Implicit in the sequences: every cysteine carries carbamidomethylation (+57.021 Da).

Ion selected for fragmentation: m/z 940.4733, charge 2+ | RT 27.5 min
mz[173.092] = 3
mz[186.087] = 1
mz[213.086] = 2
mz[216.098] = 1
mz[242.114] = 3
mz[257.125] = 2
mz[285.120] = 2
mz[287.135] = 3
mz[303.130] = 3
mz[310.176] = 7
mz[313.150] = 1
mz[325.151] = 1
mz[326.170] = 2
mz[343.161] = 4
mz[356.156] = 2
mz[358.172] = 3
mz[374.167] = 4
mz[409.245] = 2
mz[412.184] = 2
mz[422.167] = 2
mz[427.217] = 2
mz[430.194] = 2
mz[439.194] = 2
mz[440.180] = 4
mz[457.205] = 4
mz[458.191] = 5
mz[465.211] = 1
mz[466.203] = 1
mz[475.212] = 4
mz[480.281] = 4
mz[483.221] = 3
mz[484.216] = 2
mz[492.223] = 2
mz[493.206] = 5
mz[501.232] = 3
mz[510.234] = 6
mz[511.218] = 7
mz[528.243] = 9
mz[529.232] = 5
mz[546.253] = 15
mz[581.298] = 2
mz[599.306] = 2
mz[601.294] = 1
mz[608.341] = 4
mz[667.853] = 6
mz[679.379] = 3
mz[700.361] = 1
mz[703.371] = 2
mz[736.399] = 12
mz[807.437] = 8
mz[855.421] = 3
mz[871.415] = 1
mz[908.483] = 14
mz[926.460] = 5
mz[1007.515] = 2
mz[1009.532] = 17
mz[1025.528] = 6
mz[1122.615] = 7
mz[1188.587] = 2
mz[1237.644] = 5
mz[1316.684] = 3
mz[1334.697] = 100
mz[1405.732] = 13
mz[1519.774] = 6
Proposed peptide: ATSTNAPDLTTAGAQAVYK (secure)
Mods: none | Bond coverage: 15 of 18 | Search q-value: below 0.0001 | Protein: Oligopeptide-binding protein AppA (appA1, A0A0D8FR19) | Species: Ferrimicrobium acidiphilum | Measured neutral mass: 1878.932 Da | Termini: one end was not made by the enzyme | Order taken from the database: A1-T2, S3-T4, Y18-K19
Assignments: 173.09 = b2, 186.09 = int(NA), 213.09 = int(PD), 216.10 = int(TN), 242.11 = b3-H2O, 257.13 = int(GAQ), 285.12 = int(STN-H2O), 287.14 = int(TNA), 303.13 = int(STN), 310.18 = y2, 326.17 = int(PDL), 343.16 = b4-H2O, 374.17 = int(STNA), 409.25 = y3, 427.22 = int(PDLT), 457.21 = b5-H2O, 458.19 = b5-NH3, 475.21 = b5, 480.28 = y4, 528.24 = b6-H2O, 546.25 = b6, 599.31 = int(PDLTTA), 608.34 = y5, 667.85 = y13 2+, 679.38 = y6, 703.37 = y14 2+, 736.40 = y7, 807.44 = y8, 871.42 = b9, 908.48 = y9, 1009.53 = y10, 1122.62 = y11, 1237.64 = y12, 1316.68 = y13-H2O, 1334.70 = y13, 1405.73 = y14, 1519.77 = y15

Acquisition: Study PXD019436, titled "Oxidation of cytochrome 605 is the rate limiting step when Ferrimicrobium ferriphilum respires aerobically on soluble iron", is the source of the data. Sampled organism(s): Ferrimicrobium acidiphilum DSM 19497. Conditions of this sample: strain: DSM 19497; material: cells. Enzyme used for proteolysis: trypsin. The peptide ions were fragmented by HCD; the mass spectrometer was Orbitrap Fusion.